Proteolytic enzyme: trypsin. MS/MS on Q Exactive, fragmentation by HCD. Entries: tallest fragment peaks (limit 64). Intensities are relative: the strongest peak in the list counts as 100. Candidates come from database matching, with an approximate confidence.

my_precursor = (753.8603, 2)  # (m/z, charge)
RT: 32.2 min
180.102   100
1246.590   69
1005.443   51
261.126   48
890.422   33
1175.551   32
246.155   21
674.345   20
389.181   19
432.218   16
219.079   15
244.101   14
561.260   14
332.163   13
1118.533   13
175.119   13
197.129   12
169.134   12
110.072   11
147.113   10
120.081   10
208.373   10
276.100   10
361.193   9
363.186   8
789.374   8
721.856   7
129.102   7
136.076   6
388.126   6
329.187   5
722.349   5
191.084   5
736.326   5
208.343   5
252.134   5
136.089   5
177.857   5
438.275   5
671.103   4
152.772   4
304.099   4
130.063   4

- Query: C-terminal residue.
  The residue is arginine (R).

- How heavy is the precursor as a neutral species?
  1505.706 Da, which is the difference m/z − 1.00728 multiplied by 2.

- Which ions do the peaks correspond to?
  y1 +R (175.119), y2 +A (246.155), y4 +GE (432.218), y5 +E (561.260), y6 +I (674.345), y7 +D (789.374), y8 +T (890.422), y9 +D (1005.443), y10 +I (1118.533), y11 +G (1175.551), y12 +A (1246.590), b2 +IM[Oxidation] (261.126), b3 +A (332.163), b4 +G (389.181), b2-CH4SO (197.129), a4 (361.193), p-CH4SO(2+) (721.856), internal M[Oxidation]A-CO (191.084), internal M[Oxidation]A (219.079), internal M[Oxidation]AG (276.100)

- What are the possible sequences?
  IM[Oxidation]AGIDTDIEGEAR, probability 99%